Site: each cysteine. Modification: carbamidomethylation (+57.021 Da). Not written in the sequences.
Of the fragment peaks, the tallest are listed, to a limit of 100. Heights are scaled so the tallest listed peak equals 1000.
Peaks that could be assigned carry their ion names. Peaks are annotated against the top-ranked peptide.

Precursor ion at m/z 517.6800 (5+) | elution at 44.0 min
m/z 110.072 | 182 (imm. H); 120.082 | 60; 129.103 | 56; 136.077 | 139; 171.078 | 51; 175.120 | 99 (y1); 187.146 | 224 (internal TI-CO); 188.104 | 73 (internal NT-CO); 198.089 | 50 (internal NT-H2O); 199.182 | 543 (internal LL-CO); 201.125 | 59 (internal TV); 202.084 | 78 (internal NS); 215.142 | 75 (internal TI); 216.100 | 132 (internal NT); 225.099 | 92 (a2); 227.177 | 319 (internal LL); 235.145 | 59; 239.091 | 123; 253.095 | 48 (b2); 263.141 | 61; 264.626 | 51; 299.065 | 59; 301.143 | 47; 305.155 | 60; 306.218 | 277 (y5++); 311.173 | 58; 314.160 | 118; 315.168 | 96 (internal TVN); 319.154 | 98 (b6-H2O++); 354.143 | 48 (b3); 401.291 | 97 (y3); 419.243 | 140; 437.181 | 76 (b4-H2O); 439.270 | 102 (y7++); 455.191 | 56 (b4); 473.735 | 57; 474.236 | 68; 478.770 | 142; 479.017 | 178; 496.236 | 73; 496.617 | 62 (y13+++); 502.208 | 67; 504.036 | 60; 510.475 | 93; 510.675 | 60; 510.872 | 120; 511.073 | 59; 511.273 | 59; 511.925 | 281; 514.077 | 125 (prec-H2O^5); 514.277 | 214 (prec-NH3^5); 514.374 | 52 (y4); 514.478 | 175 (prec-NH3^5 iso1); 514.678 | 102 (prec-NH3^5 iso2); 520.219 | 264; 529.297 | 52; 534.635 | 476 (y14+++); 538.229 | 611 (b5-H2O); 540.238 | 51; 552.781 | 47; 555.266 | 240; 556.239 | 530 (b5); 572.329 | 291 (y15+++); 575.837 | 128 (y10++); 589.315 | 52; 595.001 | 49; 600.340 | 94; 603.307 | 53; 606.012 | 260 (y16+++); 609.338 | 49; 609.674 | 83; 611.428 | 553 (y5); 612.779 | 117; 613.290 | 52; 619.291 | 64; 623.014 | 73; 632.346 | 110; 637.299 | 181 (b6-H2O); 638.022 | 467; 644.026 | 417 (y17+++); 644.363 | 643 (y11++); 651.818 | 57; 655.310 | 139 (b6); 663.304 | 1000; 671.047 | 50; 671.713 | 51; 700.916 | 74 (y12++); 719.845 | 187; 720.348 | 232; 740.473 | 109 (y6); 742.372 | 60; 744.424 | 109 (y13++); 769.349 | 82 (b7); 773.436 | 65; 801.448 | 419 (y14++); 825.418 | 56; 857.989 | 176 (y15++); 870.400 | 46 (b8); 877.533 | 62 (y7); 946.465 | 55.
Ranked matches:
* N[+0.9840]HTTTVNTINSIHSSVHEPLLIR	confident, 99%
Modified residues: deamidation on N1
Formula: C111H182N34O37
Precursor error: +8.9 ppm
Intensity explained: 59%
Protein match: Leucine-rich repeat-containing protein 4C (LRRC4C, Q9HCJ2)
Protein positions: 606-628
Taxon: Homo sapiens
Residues the ladder does not order: N1-H2, S14-V16

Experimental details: Species of origin: Homo sapiens. Fragmentation used: HCD.